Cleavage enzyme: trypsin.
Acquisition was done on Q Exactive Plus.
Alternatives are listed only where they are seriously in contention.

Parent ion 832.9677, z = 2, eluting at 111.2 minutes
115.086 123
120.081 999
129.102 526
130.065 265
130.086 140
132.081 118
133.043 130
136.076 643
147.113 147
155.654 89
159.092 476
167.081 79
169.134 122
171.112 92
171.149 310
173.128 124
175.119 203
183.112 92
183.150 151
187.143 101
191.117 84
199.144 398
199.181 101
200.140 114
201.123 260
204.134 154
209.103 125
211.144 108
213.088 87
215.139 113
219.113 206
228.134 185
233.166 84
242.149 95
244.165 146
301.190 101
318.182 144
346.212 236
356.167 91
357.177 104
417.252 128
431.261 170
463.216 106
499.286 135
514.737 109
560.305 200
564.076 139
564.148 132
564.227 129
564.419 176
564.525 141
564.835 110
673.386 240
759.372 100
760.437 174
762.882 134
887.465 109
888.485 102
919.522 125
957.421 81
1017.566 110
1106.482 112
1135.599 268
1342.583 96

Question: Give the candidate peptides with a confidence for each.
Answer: VVFALTDFVIENLGK
Est. probability: 99%

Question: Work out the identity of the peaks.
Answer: 120.08 -> immonium F, 129.10 -> y(1)-18, 199.14 -> b(2), 171.15 -> a(2), 1135.60 -> y(10), 673.39 -> y(6), 346.21 -> b(3), 560.31 -> y(5), 431.26 -> y(4), 204.13 -> y(2), 147.11 -> y(1), 318.18 -> int. VFA, 130.09 -> y(1)-17, 417.25 -> b(4), 919.52 -> y(8), 463.22 -> int. TDFV, 357.18 -> int. IEN

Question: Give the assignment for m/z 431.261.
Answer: The peak at m/z 431.261 comes from y(4), that is, the last 4 residues (NLGK), charge 1+.

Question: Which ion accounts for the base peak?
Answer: That's immonium F at m/z 120.081, in other words the immonium ion of phenylalanine.

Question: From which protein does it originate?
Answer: AAA+ ATPase domain-containing protein (JEQ12_013853, A0A836AG18), residues 3501 to 3515; the same sequence is also encoded elsewhere (other genes: 1).